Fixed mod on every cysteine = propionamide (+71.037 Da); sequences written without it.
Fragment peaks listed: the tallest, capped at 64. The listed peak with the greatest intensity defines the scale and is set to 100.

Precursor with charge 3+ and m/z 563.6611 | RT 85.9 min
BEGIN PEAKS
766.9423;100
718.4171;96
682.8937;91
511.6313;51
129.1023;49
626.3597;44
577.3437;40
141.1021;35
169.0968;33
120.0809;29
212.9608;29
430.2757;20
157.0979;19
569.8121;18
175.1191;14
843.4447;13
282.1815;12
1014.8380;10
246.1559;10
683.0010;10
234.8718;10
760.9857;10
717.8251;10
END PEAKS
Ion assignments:
* 175.1191 = y1
* 246.1559 = y2
* 430.2757 = y4
* 577.3437 = y5
* 569.8121 = y10++
* 626.3597 = y11++
* 682.8937 = y12++
* 718.4171 = y13++
* 766.9423 = y14++
* 511.6313 = y14+++
* 157.0979 = b2
* 129.1023 = a2
* 141.1021 = int(PA-CO)
* 169.0968 = int(PA)
* 282.1815 = int(PAL)
* 120.0809 = immonium F
Possible peptides:
  GVPALLSPELLFALAR, carrying a sodium ion in place of a proton (+21.982 Da) at an undetermined site 0.90
Measured neutral mass: 1687.961 Da

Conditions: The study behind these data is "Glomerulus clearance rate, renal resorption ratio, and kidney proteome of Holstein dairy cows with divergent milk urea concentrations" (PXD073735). Taxon: Bos taurus. Sample details: strain: German Holstein; material: kidney cortex and medulla; medium: total mixed ration, 15% crude protein. Digestion enzyme: trypsin. Mass spectrometer: Q Exactive HF.